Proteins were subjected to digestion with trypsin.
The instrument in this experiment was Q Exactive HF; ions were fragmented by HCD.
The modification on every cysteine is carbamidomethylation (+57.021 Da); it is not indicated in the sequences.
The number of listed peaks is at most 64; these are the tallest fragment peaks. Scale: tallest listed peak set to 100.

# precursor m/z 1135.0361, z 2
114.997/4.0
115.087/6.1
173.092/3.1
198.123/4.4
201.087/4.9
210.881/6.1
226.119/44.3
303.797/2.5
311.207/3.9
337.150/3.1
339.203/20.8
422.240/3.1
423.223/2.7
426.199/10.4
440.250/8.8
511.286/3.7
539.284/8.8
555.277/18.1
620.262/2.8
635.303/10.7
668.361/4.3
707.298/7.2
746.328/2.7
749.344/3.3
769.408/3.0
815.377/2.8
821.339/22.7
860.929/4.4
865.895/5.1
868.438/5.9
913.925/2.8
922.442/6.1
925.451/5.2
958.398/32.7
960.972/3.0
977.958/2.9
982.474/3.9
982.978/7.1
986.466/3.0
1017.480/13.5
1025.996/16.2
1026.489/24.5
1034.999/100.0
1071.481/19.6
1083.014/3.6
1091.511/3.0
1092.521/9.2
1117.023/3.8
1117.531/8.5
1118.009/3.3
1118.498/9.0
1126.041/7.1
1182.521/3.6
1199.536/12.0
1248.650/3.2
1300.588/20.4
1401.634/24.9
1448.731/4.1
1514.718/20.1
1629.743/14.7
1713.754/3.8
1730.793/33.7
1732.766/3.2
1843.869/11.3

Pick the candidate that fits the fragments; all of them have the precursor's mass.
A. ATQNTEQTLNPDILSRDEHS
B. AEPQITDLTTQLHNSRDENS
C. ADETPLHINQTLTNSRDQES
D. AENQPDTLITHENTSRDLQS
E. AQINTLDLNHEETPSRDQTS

B
The number of matched b and y ions is 1 for A, 23 for B, 0 for C, 4 for D and 0 for E.

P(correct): 99%
Assignments: 173.09 (a2) | 198.12 (int. PQ-CO) | 201.09 (b2) | 226.12 (int. PQ) | 339.20 (int. PQI) | 426.20 (b4) | 440.25 (int. PQIT) | 511.29 (a5) | 539.28 (b5) | 555.28 (int. PQITD) | 620.26 (y5) | 668.36 (int. PQITDL) | 707.30 (y6) | 749.34 (y13-NH3²⁺) | 815.38 (y14²⁺) | 821.34 (y7) | 865.90 (y15²⁺) | 868.44 (b8) | 913.93 (y16-NH3²⁺) | 922.44 (y16²⁺) | 958.40 (y8) | 960.97 (b17²⁺) | 977.96 (y17-NH3²⁺) | 986.47 (y17²⁺) | 1026.00 (y18-H2O²⁺) | 1026.49 (y18-NH3²⁺) | 1035.00 (y18²⁺) | 1071.48 (y9) | 1126.04 (precursor-H2O²⁺) | 1182.52 (y10-NH3) | 1199.54 (y10) | 1300.59 (y11) | 1401.63 (y12) | 1448.73 (b13) | 1514.72 (y13) | 1629.74 (y14) | 1713.75 (y15-NH3) | 1730.79 (y15) | 1843.87 (y16)